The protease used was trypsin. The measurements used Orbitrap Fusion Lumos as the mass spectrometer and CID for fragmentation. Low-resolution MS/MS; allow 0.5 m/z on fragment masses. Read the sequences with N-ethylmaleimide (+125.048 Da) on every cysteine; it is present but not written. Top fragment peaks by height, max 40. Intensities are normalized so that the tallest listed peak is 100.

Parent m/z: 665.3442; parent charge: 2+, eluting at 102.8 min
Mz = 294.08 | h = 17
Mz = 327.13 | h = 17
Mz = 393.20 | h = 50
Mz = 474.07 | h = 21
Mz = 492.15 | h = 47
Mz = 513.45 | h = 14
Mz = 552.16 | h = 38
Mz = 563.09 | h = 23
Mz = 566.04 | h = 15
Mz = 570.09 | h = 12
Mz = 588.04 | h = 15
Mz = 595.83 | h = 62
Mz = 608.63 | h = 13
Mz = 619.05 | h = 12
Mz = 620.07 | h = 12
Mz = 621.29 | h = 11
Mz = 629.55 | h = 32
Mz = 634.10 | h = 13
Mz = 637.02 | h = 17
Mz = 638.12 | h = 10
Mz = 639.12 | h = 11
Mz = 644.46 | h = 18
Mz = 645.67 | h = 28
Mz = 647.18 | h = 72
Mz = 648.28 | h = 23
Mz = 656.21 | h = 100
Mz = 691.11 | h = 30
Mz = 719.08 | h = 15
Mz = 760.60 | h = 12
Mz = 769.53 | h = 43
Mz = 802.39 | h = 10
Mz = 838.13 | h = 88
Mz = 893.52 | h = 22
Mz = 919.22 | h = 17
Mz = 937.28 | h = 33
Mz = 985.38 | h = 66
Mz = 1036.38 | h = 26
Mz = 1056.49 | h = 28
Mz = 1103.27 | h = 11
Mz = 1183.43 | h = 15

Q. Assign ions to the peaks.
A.
294.08  y2
327.13  b4-H2O
393.20  y3
474.07  b5-H2O or y4-H2O
492.15  y4 or b5
563.09  y5
639.12  b6
656.21  precursor-H2O 2+
691.11  y6
838.13  y7 or b8
919.22  b9-H2O
937.28  b9
985.38  y8
1036.38  b10
1056.49  y9
1183.43  b11

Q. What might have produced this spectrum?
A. DGTAFFQAVVFK [0.99]

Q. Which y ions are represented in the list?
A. y2, y3, y5, y6, y8 and y9.

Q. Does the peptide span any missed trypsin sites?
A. No.